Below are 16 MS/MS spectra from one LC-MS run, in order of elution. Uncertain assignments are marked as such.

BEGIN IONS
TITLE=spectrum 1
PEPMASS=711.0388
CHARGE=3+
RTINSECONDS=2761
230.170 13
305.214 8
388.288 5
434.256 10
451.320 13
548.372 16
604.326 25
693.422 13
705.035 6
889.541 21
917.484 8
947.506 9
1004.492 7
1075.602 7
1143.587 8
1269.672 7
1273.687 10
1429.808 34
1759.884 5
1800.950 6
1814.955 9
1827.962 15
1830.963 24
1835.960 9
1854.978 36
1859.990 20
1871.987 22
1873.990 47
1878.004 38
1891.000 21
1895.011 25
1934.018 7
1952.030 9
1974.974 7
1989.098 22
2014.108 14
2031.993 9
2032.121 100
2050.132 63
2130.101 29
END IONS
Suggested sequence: [TMTpro]-ETS[Phospho]PTRGEPVGGQK[TMTpro] (likely, 80%); or [TMTpro]-ET[Phospho]SPTRGEPVGGQK[TMTpro] (long shot, 10%)
Annotated peaks (top candidate): 451.320: y1, 693.422: y4, 889.541: y6, 1075.602: y8, 1429.808: y11, 434.256: b1, 604.326: b3-H3PO4, 705.035: parent-H2O+++, 305.214: cleaved tag

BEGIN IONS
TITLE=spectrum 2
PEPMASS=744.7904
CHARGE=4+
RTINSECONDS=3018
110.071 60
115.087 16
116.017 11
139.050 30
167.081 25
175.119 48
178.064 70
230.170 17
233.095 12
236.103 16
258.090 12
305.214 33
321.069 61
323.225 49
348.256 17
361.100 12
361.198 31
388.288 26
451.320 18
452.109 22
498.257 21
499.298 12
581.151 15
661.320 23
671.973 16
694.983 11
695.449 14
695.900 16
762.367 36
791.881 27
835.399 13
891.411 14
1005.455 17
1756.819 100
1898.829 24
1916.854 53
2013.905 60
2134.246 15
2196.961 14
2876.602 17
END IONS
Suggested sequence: [TMTpro]-C[Carbamidomethyl]C[Carbamidomethyl]METNS[Phospho]PC[Carbamidomethyl]SSSGENETYHWR (toss-up, 40%); or [TMTpro]-C[Carbamidomethyl]C[Carbamidomethyl]MET[Phospho]NSPC[Carbamidomethyl]SSSGENETYHWR (long shot, 15%); or [TMTpro]-C[Carbamidomethyl]C[Carbamidomethyl]METNSPC[Carbamidomethyl]SSS[Phospho]GENETYHWR (long shot, 10%); or [TMTpro]-C[Carbamidomethyl]C[Carbamidomethyl]METNSPC[Carbamidomethyl]S[Phospho]SSGENETYHWR (long shot, 10%)
Annotated peaks (top candidate): 175.119: y1, 361.198: y2, 498.257: y3, 661.320: y4, 762.367: y5, 891.411: y6, 1005.455: y7, 110.071: Imm-H, 305.214: cleaved tag

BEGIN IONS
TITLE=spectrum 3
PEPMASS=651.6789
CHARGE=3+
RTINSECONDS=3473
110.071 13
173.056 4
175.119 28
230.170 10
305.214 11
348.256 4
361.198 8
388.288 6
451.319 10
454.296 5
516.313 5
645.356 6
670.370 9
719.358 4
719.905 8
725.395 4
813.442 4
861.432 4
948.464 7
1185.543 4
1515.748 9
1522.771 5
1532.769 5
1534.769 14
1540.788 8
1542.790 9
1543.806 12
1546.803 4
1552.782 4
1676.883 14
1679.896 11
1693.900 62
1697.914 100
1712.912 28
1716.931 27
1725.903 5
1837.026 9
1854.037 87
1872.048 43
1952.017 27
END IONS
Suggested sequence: [TMTpro]-TK[TMTpro]S[Phospho]SSEEVLER (very likely, 85%)
Monoisotopic mass: 1952.0113 Da | Order not fixed by the main ion series: T1-S3, S5-E6, V8-E10
Annotated peaks: 175.119: y1, 516.313: y4, 645.356: y5, 861.432: y7, 948.464: y8, 719.358: b7++, 725.395: y10-H3PO4++, 454.296: b3-H3PO4++, 670.370: b7-H3PO4++, 719.905: b8-H3PO4++, 305.214: cleaved tag

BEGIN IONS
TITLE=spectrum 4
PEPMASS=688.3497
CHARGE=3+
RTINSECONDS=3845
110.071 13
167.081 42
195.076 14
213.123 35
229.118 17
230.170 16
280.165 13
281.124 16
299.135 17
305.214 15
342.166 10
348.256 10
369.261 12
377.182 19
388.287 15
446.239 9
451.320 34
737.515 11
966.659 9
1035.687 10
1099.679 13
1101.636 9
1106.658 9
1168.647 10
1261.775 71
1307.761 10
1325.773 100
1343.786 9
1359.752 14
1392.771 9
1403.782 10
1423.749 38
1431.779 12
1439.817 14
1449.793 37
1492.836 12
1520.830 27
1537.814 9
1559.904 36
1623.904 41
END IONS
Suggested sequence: [Acetyl]-AVEPSNPES[Phospho]M[Oxidation]K[TMTpro]K[TMTpro] (very likely, 90%); or [Acetyl]-AVEPS[Phospho]NPESM[Oxidation]K[TMTpro]K[TMTpro] (long shot, 10%)
Monoisotopic mass: 2062.0303 Da | Order not fixed by the main ion series: A1-V2, P4-N6, P7-K11
Annotated peaks (top candidate): 451.320: y1, 1423.749: y6, 213.123: b2, 342.166: b3, 966.659: y3-CH4SO, 1099.679: y4-H3PO4, 1325.773: y6-H3PO4, 1359.752: y6-CH4SO, 1439.817: y7-H3PO4, 1623.904: y9-H3PO4, 281.124: int(PSN-H2O), 299.135: int(PSN), 305.214: cleaved tag

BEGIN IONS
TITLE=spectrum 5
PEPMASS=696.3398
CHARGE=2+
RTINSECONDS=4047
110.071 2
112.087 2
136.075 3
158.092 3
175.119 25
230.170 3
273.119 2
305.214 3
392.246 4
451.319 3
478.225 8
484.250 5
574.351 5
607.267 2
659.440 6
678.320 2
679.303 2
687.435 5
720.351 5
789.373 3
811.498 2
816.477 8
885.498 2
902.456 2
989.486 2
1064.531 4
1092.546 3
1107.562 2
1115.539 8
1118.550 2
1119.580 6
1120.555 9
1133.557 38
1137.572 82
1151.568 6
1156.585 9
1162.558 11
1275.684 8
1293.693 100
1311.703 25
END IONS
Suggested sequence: [TMTpro]-SLS[Phospho]LESTDR (near certain, 99%)
Monoisotopic mass: 1390.6666 Da | Order not fixed by the main ion series: L2-S3, S6-D8
Annotated peaks: 175.119: y1, 478.225: y4, 607.267: y5, 720.351: y6, 392.246: b1, 158.092: y1-NH3, 273.119: y2-NH3, 789.373: y7-H3PO4, 902.456: y8-H3PO4, 574.351: b3-H3PO4, 687.435: b4-H3PO4, 816.477: b5-H3PO4, 1119.580: b8-H3PO4, 112.087: Imm-R-NH3, 305.214: cleaved tag

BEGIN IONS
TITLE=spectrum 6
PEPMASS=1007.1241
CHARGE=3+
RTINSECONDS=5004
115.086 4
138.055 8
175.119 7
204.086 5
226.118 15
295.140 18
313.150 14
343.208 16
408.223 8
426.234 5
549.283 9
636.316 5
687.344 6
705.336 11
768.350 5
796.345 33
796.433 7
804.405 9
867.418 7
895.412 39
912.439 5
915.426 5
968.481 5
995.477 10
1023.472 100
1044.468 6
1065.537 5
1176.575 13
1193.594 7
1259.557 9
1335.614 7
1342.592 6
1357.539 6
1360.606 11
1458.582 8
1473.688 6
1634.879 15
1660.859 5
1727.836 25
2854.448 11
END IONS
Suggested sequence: [TMTpro]-EDSC[Carbamidomethyl]VQPQSLLTSQENNSTSS[Phospho]PAR (toss-up, 60%); or [TMTpro]-EDSC[Carbamidomethyl]VQPQSLLTSQENNS[Phospho]TSSPAR (long shot, 20%); or [TMTpro]-EDSC[Carbamidomethyl]VQPQSLLTSQENNSTS[Phospho]SPAR (long shot, 10%); or [TMTpro]-EDSC[Carbamidomethyl]VQPQSLLTSQENNST[Phospho]SSPAR (long shot, 10%)
Annotated peaks (top candidate): 175.119: y1, 343.208: y3, 1357.539: y12, 1458.582: y13, 549.283: b2, 636.316: b3, 796.345: b4, 895.412: b5, 1023.472: b6, 1335.614: b9, 687.344: y7-H3PO4, 915.426: y9-H3PO4, 1044.468: y10-H3PO4, 1259.557: y12-H3PO4, 1360.606: y13-H3PO4, 1473.688: y14-H3PO4, 768.350: a4, 867.418: a5, 995.477: a6, 226.118: int(QP), 295.140: int(PQS-H2O), 313.150: int(PQS), 426.234: int(PQSL)

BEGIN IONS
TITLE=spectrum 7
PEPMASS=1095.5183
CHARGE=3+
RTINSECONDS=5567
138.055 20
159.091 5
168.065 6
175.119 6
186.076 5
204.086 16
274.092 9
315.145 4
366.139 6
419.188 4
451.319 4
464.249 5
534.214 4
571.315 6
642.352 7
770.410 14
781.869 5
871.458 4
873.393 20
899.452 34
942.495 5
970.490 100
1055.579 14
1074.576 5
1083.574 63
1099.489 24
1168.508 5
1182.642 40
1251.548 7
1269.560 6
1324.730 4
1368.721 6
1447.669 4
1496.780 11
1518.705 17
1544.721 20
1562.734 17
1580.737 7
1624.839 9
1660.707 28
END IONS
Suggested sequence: [TMTpro]-EHAQEAIVWQQPPVTS[Phospho]PEPLEDEDR (near certain, 98%)
Monoisotopic mass: 3283.5359 Da | Order not fixed by the main ion series: E1-H2, P12-S16, P17-E18, P19-E21, E23-D24
Annotated peaks: 175.119: y1, 419.188: y3, 534.214: y4, 873.393: y7, 1099.489: y9, 1660.707: y14, 571.315: b2, 642.352: b3, 770.410: b4, 899.452: b5, 970.490: b6, 1083.574: b7, 1182.642: b8, 1368.721: b9, 1496.780: b10, 1624.839: b11, 1168.508: y10-H3PO4, 1269.560: y11-H3PO4, 1562.734: y14-H3PO4, 781.869: y14-H3PO4++, 871.458: a5, 942.495: a6, 1055.579: a7, 315.145: int(WQ), 159.091: Imm-W

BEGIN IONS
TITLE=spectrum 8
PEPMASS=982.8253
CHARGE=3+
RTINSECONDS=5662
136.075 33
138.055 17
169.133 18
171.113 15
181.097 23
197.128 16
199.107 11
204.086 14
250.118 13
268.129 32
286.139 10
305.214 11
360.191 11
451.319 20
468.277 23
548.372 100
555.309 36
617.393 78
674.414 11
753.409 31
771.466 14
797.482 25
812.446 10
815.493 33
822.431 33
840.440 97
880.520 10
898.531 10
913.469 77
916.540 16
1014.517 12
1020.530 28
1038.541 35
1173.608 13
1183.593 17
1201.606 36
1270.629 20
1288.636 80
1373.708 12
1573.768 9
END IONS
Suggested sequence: [TMTpro]-YSPTSPTYSPTSPVYTPTS[Phospho]PK[TMTpro] (near certain, 98%)
Monoisotopic mass: 2945.4597 Da | Order not fixed by the main ion series: P3-T4, P6-T7, P10-S12, P13-Y15, P17-S19
Annotated peaks: 451.319: y1, 548.372: y2, 913.469: y5, 1014.517: y6, 1373.708: y9, 468.277: b1, 555.309: b2, 753.409: b4, 840.440: b5, 1038.541: b7, 1201.606: b8, 1288.636: b9, 1573.768: b12, 617.393: y3-H3PO4, 815.493: y5-H3PO4, 916.540: y6-H3PO4, 822.431: b5-H2O, 1020.530: b7-H2O, 1183.593: b8-H2O, 1270.629: b9-H2O, 812.446: a5, 1173.608: a8, 169.133: int(PV-CO), 171.113: int(PT-CO), 181.097: int(PT-H2O), 197.128: int(PV), 199.107: int(PT), 268.129: int(SPT-H2O), 286.139: int(SPT), 360.191: int(PVY), 136.075: Imm-Y, 305.214: cleaved tag

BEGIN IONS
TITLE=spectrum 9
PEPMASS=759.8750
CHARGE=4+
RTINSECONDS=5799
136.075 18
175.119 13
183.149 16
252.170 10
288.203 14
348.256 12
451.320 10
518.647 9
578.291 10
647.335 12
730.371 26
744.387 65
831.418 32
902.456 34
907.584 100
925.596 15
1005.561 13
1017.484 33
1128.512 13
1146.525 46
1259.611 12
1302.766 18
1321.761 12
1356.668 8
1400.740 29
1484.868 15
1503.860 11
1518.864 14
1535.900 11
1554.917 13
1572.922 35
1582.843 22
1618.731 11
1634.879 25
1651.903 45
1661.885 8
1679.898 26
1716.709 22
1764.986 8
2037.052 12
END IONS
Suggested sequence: [TMTpro]-S[Phospho]K[TMTpro]TPPSNLS[Phospho]PIEDASPTEELR (toss-up, 45%); or [TMTpro]-SK[TMTpro]T[Phospho]PPSNLS[Phospho]PIEDASPTEELR (long shot, 35%); or [TMTpro]-SK[TMTpro]TPPS[Phospho]NLS[Phospho]PIEDASPTEELR (long shot, 15%)
Annotated peaks (top candidate): 175.119: y1, 288.203: y2, 647.335: y5, 744.387: y6, 831.418: y7, 902.456: y8, 1017.484: y9, 1146.525: y10, 1259.611: y11, 1356.668: y12, 1005.561: b3, 1400.740: b7, 1128.512: y10-H2O, 1618.731: y14-H2O, 907.584: b3-H3PO4, 1302.766: b7-H3PO4, 1582.843: b9-H3PO4, 1679.898: b10-H3PO4, 2037.052: b13-H3PO4

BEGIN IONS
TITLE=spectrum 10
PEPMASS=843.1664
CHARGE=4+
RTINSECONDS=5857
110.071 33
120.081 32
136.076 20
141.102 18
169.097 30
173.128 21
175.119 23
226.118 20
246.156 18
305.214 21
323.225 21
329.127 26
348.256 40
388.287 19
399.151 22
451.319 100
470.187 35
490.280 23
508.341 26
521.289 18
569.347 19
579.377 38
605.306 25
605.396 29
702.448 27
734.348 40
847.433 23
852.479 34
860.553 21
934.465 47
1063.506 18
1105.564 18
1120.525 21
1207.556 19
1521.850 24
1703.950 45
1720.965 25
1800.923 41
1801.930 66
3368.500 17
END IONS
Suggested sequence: [TMTpro]-K[TMTpro]REDSVS[Phospho]EVTVEDSGESLEDLMAR (toss-up, 50%); or [TMTpro]-K[TMTpro]REDS[Phospho]VSEVTVEDSGESLEDLMAR (toss-up, 40%); or [TMTpro]-K[TMTpro]REDSVSEVT[Phospho]VEDSGESLEDLMAR (long shot, 10%)
Annotated peaks (top candidate): 175.119: y1, 246.156: y2, 490.280: y4, 605.306: y5, 734.348: y6, 847.433: y7, 934.465: y8, 1063.506: y9, 1120.525: y10, 1207.556: y11, 569.347: b4++, 1521.850: b8-H3PO4, 1801.930: b10-H2O, 305.214: cleaved tag

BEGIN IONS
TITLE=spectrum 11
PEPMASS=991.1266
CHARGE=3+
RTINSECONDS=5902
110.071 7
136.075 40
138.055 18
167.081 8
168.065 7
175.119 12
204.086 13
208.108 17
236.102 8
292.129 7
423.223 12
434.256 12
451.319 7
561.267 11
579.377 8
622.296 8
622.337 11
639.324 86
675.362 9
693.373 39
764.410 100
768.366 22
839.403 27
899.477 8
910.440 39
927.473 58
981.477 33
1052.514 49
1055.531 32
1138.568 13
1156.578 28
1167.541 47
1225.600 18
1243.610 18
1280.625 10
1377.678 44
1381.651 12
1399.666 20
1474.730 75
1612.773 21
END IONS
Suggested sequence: [TMTpro]-ESTAAYQTSSS[Phospho]PPIDAAAAEPYGFR (very likely, 85%); or [TMTpro]-ESTAAYQTSS[Phospho]SPPIDAAAAEPYGFR (long shot, 10%)
Monoisotopic mass: 2970.3609 Da | Order not fixed by the main ion series: S2-T3, S10-S11, P21-F24
Annotated peaks (top candidate): 175.119: y1, 639.324: y5, 768.366: y6, 839.403: y7, 910.440: y8, 981.477: y9, 1052.514: y10, 1167.541: y11, 1280.625: y12, 1377.678: y13, 1474.730: y14, 434.256: b1, 622.337: b3, 693.373: b4, 764.410: b5, 927.473: b6, 1055.531: b7, 1156.578: b8, 1243.610: b9, 622.296: y5-NH3, 675.362: b4-H2O, 1138.568: b8-H2O, 1225.600: b9-H2O, 1399.666: b11-H3PO4, 899.477: a6, 292.129: int(YQ), 423.223: int(PPID), 136.075: Imm-Y

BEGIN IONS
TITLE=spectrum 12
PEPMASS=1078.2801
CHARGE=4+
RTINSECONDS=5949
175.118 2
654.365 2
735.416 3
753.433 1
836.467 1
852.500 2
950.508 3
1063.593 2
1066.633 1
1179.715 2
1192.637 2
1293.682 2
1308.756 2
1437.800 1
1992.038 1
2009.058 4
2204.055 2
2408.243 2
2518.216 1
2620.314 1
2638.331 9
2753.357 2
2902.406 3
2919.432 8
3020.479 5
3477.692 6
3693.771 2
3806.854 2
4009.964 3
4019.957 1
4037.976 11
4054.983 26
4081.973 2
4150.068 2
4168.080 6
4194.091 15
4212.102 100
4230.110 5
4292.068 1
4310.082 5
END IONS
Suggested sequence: [TMTpro]-TITDTNLETPS[Phospho]DTERQDQSVQEEELTLVVPRPER (very likely, 90%)
Monoisotopic mass: 4309.0923 Da | Order not fixed by the main ion series: T1-D4, P10-S11, T13-E14, R15-D17, Q18-E22, T26-L27, P30-E33
Annotated peaks: 175.118: y1, 654.365: y5, 753.433: y6, 852.500: y7, 1066.633: y9, 1179.715: y10, 1308.756: y11, 1437.800: y12, 2009.058: y17, 2408.243: y20, 2638.331: y22, 2753.357: y23, 735.416: b4, 836.467: b5, 950.508: b6, 1063.593: b7, 1192.637: b8, 1293.682: b9, 1992.038: y17-NH3, 2620.314: y22-H2O, 2919.432: y25-H3PO4, 3020.479: y26-H3PO4, 3477.692: y30-H3PO4, 3693.771: y32-H3PO4, 3806.854: y33-H3PO4, 2204.055: b17-H3PO4, 2518.216: b20-H3PO4, 4037.976: b33-H3PO4, 4310.082: parent

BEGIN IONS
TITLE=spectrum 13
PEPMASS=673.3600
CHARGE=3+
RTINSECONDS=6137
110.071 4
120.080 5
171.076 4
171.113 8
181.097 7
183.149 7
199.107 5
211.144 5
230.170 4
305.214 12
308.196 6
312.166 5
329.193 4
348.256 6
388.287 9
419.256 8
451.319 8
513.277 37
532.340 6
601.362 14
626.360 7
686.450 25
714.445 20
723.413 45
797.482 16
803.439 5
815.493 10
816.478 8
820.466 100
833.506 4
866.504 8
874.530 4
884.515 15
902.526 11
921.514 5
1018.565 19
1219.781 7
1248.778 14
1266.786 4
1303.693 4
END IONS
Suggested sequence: [TMTpro]-NLSLTS[Phospho]PTPPLPSPGR (very likely, 90%); or [TMTpro]-NLS[Phospho]LTSPTPPLPSPGR (long shot, 10%)
Monoisotopic mass: 2017.0570 Da | Order not fixed by the main ion series: S3-T5, P12-S13, P14-R16
Annotated peaks (top candidate): 329.193: y3, 513.277: y5, 626.360: y6, 723.413: y7, 820.466: y8, 921.514: y9, 1018.565: y10, 419.256: b1, 532.340: b2, 833.506: b5, 312.166: y3-NH3, 803.439: y8-NH3, 601.362: b3-H2O, 714.445: b4-H2O, 815.493: b5-H2O, 816.478: b5-NH3, 902.526: b6-H3PO4, 171.113: int(PT-CO), 181.097: int(PT-H2O), 183.149: int(PL-CO), 199.107: int(PT), 211.144: int(PL), 308.196: int(PPL), 305.214: cleaved tag

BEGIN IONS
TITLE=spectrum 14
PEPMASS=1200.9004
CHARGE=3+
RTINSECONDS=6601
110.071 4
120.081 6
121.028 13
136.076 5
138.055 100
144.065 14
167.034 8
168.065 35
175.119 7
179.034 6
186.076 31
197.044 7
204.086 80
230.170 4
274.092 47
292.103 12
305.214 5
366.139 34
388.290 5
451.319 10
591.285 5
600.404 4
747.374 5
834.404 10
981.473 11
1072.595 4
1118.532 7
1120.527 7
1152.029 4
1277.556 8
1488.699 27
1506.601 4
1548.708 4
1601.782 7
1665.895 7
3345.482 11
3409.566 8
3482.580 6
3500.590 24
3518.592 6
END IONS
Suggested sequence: [TMTpro]-S[Phospho]LLQSEQQPSWTDDLPLC[Carbamidomethyl]HFSGVGSASNR (likely, 70%); or [TMTpro]-SLLQS[Phospho]EQQPSWTDDLPLC[Carbamidomethyl]HFSGVGSASNR (long shot, 15%)
Annotated peaks (top candidate): 175.119: y1, 591.285: y6, 747.374: y8, 834.404: y9, 981.473: y10, 1118.532: y11, 1488.699: y14, 1601.782: y15, 1152.029: y21++, 600.404: b3-H3PO4, 1072.595: b7-H3PO4, 110.071: Imm-H, 120.081: Imm-F, 305.214: cleaved tag

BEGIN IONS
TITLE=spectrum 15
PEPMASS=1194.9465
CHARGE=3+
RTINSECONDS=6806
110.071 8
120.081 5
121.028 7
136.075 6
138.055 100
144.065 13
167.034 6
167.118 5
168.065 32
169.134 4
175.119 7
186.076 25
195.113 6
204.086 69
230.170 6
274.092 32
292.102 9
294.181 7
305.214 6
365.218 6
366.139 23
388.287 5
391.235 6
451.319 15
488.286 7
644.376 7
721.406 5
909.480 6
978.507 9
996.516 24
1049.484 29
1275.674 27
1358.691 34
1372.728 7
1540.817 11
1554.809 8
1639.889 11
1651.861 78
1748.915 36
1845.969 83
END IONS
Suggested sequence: [TMTpro]-VSTETSSPLS[Phospho]PPAVPPPPVPVLPGTSSSQTER (very likely, 85%)
Monoisotopic mass: 3581.8191 Da | Order not fixed by the main ion series: V1-E4, T5-S6, P8-V14, P18-V19, P20-L22, P23-E31
Annotated peaks: 175.119: y1, 1049.484: y10, 1358.691: y13, 1554.809: y15, 1651.861: y16, 1748.915: y17, 1845.969: y18, 721.406: b4, 909.480: b6, 996.516: b7, 978.507: b7-H2O, 1275.674: b10-H3PO4, 1372.728: b11-H3PO4, 1540.817: b13-H3PO4, 1639.889: b14-H3PO4, 167.118: int(PP-CO), 195.113: int(PP), 294.181: int(VPP), 365.218: int(PPAV), 391.235: int(VPPP), 488.286: int(PPPPV), 305.214: cleaved tag

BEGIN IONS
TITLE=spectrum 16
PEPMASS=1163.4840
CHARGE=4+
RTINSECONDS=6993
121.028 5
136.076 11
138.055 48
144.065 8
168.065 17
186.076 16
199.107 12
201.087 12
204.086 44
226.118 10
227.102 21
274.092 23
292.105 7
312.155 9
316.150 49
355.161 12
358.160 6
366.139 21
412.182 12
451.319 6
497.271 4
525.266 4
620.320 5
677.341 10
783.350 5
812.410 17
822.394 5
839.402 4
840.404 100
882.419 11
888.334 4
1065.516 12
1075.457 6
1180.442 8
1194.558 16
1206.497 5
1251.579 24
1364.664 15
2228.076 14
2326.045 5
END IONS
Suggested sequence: [TMTpro]-GEEGYPQEGILEDMPVDPSSEAYEMPS[Phospho]EEGYQDYEPEA (long shot, 15%); or [TMTpro]-GEEGYPQEGILEDMPVDPSS[Phospho]EAYEMPSEEGYQDYEPEA (long shot, 10%); or [TMTpro]-GEEGYPQEGILEDMPVDPS[Phospho]SEAYEMPSEEGYQDYEPEA (long shot, 10%); or [TMTpro]-GEEGYPQEGILEDMPVDPSSEAYEMPSEEGY[Phospho]QDYEPEA (long shot, 5%)
Annotated peaks (top candidate): 316.150: y3, 620.320: b3, 677.341: b4, 840.404: b5, 1065.516: b7, 1194.558: b8, 1251.579: b9, 1364.664: b10, 201.087: y2-H2O, 822.394: b5-H2O, 812.410: a5, 199.107: int(EP-CO), 226.118: int(PQ), 227.102: int(EP), 312.155: int(PVD), 355.161: int(PQE), 358.160: int(LED), 412.182: int(PQEG), 525.266: int(PQEGI), 136.076: Imm-Y

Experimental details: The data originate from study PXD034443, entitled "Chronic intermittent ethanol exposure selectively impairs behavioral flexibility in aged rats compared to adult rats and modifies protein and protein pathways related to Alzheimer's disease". Organism: Rattus norvegicus. Sample details: material: hippocampus; time: aged (70 weeks old at start); extract: phosphopeptide enrichment; tmt mix: ethanol gavage and water gavage rats; fraction: 4. The sample was digested using trypsin. For these measurements the instrument was Q Exactive HF.